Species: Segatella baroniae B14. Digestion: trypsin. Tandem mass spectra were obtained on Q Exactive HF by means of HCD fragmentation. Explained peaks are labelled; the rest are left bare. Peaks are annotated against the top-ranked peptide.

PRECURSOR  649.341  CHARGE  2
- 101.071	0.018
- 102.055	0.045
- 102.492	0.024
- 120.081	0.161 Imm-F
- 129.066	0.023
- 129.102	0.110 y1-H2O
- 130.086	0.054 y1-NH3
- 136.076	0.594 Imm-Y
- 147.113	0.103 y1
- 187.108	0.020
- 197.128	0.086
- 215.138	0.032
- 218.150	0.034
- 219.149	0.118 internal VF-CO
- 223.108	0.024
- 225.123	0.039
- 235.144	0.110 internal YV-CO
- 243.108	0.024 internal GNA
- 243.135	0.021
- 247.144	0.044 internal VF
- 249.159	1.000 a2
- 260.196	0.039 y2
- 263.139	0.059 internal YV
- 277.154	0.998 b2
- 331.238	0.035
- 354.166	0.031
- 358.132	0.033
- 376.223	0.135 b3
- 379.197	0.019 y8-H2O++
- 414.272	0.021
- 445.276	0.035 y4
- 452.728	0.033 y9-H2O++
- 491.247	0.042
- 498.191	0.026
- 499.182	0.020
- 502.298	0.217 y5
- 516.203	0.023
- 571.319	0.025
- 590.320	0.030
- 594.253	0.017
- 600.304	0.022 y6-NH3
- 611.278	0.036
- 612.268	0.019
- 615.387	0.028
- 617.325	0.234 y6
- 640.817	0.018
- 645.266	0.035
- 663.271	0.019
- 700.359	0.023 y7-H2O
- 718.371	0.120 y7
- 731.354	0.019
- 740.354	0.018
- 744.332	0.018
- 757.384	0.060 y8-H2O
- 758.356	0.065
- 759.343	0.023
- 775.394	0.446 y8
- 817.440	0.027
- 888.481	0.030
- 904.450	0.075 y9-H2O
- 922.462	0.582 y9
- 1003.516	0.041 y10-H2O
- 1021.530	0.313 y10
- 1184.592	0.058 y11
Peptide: IYVFGTDGNALK [99%]
Mods: none | Chemical formula: C60H92N14O18 | Theoretical neutral mass: 1296.6714 Da | Bonds covered: 10 of 11 | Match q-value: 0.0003 | From protein: BNR/Asp-box repeat domain protein (PBR_0538, D8DZS3) | Residues: 153-164 | Order not fixed by the main ion series: N9-A10